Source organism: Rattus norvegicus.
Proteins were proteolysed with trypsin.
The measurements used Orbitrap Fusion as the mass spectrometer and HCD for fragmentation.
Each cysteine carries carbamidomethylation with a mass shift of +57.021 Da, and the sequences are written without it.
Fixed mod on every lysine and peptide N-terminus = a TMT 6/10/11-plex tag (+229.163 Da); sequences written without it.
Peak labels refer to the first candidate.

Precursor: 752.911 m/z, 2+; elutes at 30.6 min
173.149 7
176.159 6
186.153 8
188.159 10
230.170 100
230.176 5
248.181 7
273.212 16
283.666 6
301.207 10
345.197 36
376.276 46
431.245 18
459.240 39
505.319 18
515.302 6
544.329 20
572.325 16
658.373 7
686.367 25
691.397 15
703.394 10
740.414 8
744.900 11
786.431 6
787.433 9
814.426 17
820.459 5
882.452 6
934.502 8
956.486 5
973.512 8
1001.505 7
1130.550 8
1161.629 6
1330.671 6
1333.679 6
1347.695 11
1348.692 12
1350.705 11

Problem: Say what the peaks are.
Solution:
230.170 tag ion
345.197 b1
376.276 y1
431.245 a2
459.240 b2
505.319 y2
544.329 a3
572.325 b3
658.373 a4
686.367 b4
691.397 y3
786.431 a5
814.426 b5

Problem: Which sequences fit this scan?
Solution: DNLNQWEK
How sure: 0.99